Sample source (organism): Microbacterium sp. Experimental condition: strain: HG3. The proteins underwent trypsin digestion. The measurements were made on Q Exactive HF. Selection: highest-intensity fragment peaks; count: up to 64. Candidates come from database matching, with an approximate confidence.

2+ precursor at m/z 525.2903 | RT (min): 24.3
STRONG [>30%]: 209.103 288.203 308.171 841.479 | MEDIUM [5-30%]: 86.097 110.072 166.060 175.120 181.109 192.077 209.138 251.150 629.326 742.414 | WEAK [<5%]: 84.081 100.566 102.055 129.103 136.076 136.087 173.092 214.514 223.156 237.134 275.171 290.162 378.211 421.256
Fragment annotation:
- y1 +R, 175.120
- y2 +I, 288.203
- y5 +PED, 629.326
- y6 +L, 742.414
- y7 +V, 841.479
- b2 +AH, 209.103
- b3 +V, 308.171
- b4 +L, 421.256
- b3-H2O, 290.162
- a2, 181.109
- internal HV-CO, 209.138
- internal HV, 237.134
- imm L/I, 86.097
- imm E, 102.055
- imm H, 110.072
Assignment: AHVLPEDIR
Conf.: high, 99%
Runners-up: none
PTMs: none
Neutral mass: 1048.566 Da